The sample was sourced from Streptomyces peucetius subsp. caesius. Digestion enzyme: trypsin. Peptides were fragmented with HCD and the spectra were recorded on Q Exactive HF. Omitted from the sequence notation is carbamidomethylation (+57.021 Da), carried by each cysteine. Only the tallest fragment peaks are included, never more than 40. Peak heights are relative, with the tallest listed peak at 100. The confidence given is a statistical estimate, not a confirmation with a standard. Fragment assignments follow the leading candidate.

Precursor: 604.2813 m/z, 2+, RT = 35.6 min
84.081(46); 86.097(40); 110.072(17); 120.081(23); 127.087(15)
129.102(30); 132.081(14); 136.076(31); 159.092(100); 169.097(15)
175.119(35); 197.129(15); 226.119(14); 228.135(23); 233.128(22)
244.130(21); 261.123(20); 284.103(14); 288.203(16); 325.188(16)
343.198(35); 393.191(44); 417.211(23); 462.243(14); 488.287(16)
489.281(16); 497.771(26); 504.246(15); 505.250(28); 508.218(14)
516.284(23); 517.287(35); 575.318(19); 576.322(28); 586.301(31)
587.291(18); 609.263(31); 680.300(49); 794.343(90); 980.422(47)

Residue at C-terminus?
R (arginine).

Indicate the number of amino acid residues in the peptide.
It contains 11 residues.

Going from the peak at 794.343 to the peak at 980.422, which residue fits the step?
A residue mass of 186.079, that of tryptophan (W), matches the observed gap of 186.079.

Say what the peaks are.
159.092 imm(W); 175.119 y1+; 228.135 b3+; 393.191 y3+; 508.218 y4+; 609.263 y5+; 680.300 y6+; 794.343 y7+; 980.422 y8+

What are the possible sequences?
GAVWNATDMSR - 0.99

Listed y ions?
y1, y3, y4, y5, y6, y7 and y8.